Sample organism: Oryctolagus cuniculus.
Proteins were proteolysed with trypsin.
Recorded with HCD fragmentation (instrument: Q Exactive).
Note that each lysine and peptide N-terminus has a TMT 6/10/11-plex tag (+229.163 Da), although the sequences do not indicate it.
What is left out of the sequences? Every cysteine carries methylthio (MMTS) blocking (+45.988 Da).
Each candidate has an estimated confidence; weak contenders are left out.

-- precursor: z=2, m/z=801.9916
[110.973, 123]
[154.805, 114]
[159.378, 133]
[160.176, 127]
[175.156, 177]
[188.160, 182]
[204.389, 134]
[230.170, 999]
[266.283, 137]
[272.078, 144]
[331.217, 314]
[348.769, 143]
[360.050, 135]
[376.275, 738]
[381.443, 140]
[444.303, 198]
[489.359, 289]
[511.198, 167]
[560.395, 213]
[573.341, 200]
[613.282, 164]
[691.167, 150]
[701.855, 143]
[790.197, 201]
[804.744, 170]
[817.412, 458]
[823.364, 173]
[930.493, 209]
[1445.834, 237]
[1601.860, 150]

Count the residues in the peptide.
Number of residues: 10.

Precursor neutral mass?
Evaluating 2 × (m/z − 1.00728) gives 1601.969 Da.

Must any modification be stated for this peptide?
No modifications to list.

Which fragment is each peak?
y1 376.275, y2 489.359, y3 560.395, b1 331.217, b2 444.303, b3 573.341, b5 817.412, b6 930.493, cleaved tag 230.170

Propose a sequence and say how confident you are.
TLEEDLLALK
Chance of being right: 0.99

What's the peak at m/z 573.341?
Assignment for m/z 573.341: b3, i.e. the first 3 residues (TLE), charge 1+.

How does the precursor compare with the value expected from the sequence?
Error in ppm: +2.5 (calculated m/z 801.9896).

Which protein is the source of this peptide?
3-hydroxyisobutyryl-CoA hydrolase (HIBCH, G1SP32), residues 224 to 233.